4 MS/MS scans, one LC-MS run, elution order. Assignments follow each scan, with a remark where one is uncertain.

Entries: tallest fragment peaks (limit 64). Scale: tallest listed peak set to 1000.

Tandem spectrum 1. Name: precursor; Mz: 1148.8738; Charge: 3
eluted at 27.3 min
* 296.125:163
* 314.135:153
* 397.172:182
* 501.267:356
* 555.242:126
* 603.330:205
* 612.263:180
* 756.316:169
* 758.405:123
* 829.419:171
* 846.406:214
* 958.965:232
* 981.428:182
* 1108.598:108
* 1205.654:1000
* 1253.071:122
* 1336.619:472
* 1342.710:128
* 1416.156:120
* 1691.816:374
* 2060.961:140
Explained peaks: y4 = 501.267 | y6 = 758.405 | y10 = 1108.598 | y11 = 1205.654 | y11²⁺ = 603.330 | y12 = 1342.710 | y15 = 1691.816 | y15²⁺ = 846.406 | y17²⁺ = 958.965 | y19 = 2060.961 | y26²⁺ = 1336.619 | internal PES-H2O = 296.125 | internal PES = 314.135
Match: SLPESTSAPASGPSDGSPQPC(triox)THPPGPVKEPQEK
Conf.: uncertain
Other possibilities: nothing close
Measured neutral mass: 3443.600 Da

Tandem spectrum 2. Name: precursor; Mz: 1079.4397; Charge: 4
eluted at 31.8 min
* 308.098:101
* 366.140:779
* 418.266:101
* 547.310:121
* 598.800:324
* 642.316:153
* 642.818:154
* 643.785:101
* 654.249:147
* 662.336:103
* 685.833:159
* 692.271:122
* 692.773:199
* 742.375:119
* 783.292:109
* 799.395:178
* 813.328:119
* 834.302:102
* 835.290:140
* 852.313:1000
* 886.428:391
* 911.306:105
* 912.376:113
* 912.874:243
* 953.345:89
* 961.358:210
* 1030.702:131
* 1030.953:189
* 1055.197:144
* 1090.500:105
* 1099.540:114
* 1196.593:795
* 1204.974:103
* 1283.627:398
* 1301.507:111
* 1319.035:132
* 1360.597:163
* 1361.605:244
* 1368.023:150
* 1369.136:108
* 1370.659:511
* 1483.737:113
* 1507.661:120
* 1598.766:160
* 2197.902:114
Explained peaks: y4 = 418.266 | y5 = 547.310 | y6 = 662.336 | y7 = 799.395 | y8 = 886.428 | y10 = 1099.540 | y11 = 1196.593 | y11²⁺ = 598.800 | y12 = 1283.627 | y12²⁺ = 642.316 | y13 = 1370.659 | y13²⁺ = 685.833 | y14 = 1483.737 | y14²⁺ = 742.375 | y15 = 1598.766 | b6 = 654.249 | b7 = 783.292 | b17²⁺ = 961.358 | y26-NH3²⁺ = 1360.597 | b8-H3PO4 = 852.313 | b12-H3PO4²⁺ = 692.271 | b17-H3PO4²⁺ = 912.376 | y12²⁺ M+1 = 642.818 | b12-H3PO4²⁺ M+1 = 692.773 | b17-H3PO4²⁺ M+1 = 912.874
Match: NTADHDES(ph)PPRT(ph)PTGNAPSSES(ph)DIDISSPNVSHDESIAK
Conf.: outside chance
Other possibilities: NTADHDES(ph)PPRT(ph)PTGNAPSS(ph)ESDIDISSPNVSHDESIAK, outside chance; NTADHDES(ph)PPRT(ph)PTGNAPS(ph)SESDIDISSPNVSHDESIAK, outside chance
Measured neutral mass: 4313.730 Da

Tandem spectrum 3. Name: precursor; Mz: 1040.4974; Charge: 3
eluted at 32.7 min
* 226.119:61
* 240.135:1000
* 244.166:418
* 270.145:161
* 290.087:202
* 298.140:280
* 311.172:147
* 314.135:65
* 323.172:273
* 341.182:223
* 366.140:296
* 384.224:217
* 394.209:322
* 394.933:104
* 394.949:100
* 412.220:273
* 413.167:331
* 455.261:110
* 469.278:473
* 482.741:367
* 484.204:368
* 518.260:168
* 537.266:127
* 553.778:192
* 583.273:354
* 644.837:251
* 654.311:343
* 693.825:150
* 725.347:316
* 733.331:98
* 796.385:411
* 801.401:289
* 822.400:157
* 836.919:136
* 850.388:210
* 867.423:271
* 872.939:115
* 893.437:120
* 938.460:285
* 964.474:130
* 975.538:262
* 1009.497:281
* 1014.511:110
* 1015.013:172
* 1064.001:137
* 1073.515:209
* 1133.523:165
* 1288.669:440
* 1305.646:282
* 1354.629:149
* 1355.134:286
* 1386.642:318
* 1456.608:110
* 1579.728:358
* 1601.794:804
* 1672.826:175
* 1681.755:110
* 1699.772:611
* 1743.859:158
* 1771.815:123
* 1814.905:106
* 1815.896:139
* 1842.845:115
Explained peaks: y2 = 244.166 | y4 = 469.278 | y6 = 733.331 | y9 = 1073.515 | y9²⁺ = 537.266 | y12 = 1386.642 | y12²⁺ = 693.825 | y15 = 1699.772 | y15²⁺ = 850.388 | y27²⁺ = 1354.629 | b3 = 270.145 | b4 = 341.182 | b5 = 412.220 | y9-H3PO4 = 975.538 | y12-H3PO4 = 1288.669 | y12-H3PO4²⁺ = 644.837 | y15-H3PO4 = 1601.794 | y15-H2O = 1681.755 | y15-H3PO4²⁺ = 801.401 | y16-H3PO4 = 1672.826 | y16-H3PO4²⁺ = 836.919 | y17-H3PO4 = 1743.859 | y18-H3PO4 = 1814.905 | y21-H3PO4²⁺ = 1014.511 | y27-H3PO4²⁺ = 1305.646 | b4-H2O = 323.172 | b5-H2O = 394.209 | a5 = 384.224 | internal PQ = 226.119 | internal APA = 240.135 | internal PAE = 298.140 | internal APAA = 311.172 | internal PSE = 314.135 | internal PAED = 413.167 | internal PAEDA = 484.204 | internal PAEDAV = 583.273 | y21-H3PO4²⁺ M+1 = 1015.013 | y27²⁺ M+1 = 1355.134 | y18-H3PO4 M+1 = 1815.896
Match: TAPAAPAEDAVAAAAAAPSEPSEPSRPS(ph)PQPK
Conf.: probable
Other possibilities: nothing close
Calculated monoisotopic mass: 3118.4608 Da
Explained intensity: 68%
Backbone bonds with an ion: 9 of 31
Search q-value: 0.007
Measured neutral mass: 3118.470 Da

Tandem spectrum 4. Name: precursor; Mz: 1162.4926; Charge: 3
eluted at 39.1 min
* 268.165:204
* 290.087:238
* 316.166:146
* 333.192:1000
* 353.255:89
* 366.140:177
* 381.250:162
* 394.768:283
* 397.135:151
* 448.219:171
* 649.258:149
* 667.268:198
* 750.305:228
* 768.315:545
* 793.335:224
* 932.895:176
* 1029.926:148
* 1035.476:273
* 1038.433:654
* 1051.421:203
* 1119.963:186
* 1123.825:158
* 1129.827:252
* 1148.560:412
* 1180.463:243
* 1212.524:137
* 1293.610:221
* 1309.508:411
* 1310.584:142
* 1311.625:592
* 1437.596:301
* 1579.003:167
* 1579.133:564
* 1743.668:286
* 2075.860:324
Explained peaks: y2 = 333.192 | y3 = 448.219 | y6 = 793.335 | y8 = 1051.421 | y9 = 1180.463 | y10 = 1309.508 | y11 = 1437.596 | y2-NH3 = 316.166 | y17-H2O = 2075.860 | y17-H2O²⁺ = 1038.433 | y18-H2O²⁺ = 1119.963 | y20-NH3²⁺ = 1212.524 | y22-NH3²⁺ = 1310.584 | b6-H3PO4 = 649.258 | b7-H3PO4 = 750.305 | b12-H3PO4 = 1293.610 | internal PVA = 268.165 | internal PVAL = 381.250 | internal PDTN(deam)HT = 667.268
Match: T(ph)PDTN(deam)HTPVALYPDSDLEKEEEESEEDWK selected as M+1
Conf.: uncertain
Other possibilities: TPDTNHTPVALYPDS(ph)DLEKEEEESEEDWK selected as M+2, outside chance
Measured neutral mass: 3484.456 Da (M+1 peak)

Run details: The biological material was derived from Homo sapiens. Sample details: strain: U2OS; material: cells; genotype: stable HA-RelA expression; treatment: etoposide; dose: 50 µM; time: 30 min; medium: DMEM with 10% FBS; extract: anti-HA RelA immunoprecipitation, TiO2 phosphopeptide enrichment. Protein cleavage by trypsin. The spectra come from Q Exactive HF, and fragmentation was by HCD.